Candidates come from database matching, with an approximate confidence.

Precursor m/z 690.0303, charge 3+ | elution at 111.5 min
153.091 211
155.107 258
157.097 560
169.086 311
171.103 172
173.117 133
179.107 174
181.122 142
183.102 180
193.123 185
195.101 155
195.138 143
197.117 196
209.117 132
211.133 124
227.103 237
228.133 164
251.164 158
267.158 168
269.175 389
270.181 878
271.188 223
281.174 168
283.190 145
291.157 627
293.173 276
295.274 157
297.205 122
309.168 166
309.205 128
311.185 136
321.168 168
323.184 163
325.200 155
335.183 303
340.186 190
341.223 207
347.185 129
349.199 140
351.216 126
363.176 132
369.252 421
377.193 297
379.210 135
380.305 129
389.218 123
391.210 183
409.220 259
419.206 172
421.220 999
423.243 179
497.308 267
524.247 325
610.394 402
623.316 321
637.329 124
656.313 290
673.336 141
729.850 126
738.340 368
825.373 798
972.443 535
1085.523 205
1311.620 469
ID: [+43.0058]-LLVQLFPELFSDVDFSR
Estimated confidence: near certain, 99%
Close rivals: none found
PTMs: carbamylation on the N-terminus | Formula: C97H146N22O28 | Monoisotopic mass: 2067.0677 Da | Error: +0.7 ppm | Intensity explained: 41% | From protein: BEN domain-containing protein 3 (BEND3, Q5T5X7) | Position in protein: 270-286
Annotated peaks:
153.091 211 ?
155.107 258 ?
157.097 560 b1
169.086 311 ?
171.103 172 ?
173.117 133 ?
179.107 174 ?
181.122 142 ?
183.102 180 ?
193.123 185 ?
195.101 155 ?
195.138 143 ?
197.117 196 ?
209.117 132 ?
211.133 124 ?
227.103 237 ?
228.133 164 ?
251.164 158 ?
267.158 168 ?
269.175 389 ?
270.181 878 b2
271.188 223 ?
281.174 168 ?
283.190 145 ?
291.157 627 ?
293.173 276 ?
295.274 157 ?
297.205 122 ?
309.168 166 ?
309.205 128 ?
311.185 136 ?
321.168 168 ?
323.184 163 ?
325.200 155 ?
335.183 303 ?
340.186 190 internal PEL
341.223 207 ?
347.185 129 ?
349.199 140 ?
351.216 126 ?
363.176 132 ?
369.252 421 b3
377.193 297 ?
379.210 135 ?
380.305 129 ?
389.218 123 internal QLF
391.210 183 y3-H2O
409.220 259 y3
419.206 172 ?
421.220 999 ?
423.243 179 ?
497.308 267 b4
524.247 325 y4
610.394 402 b5
623.316 321 y5
637.329 124 ?
656.313 290 y11++
673.336 141 ?
729.850 126 y12++
738.340 368 y6
825.373 798 y7
972.443 535 y8
1085.523 205 y9
1311.620 469 y11

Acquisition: Sample source (organism): Homo sapiens. Sample details: strain: U2OS; treatment: untreated; time: 0 h; extract: His10-SUMO-2 conjugate purification (denaturing). The enzyme used for digestion was trypsin. Peptide fragmentation: HCD.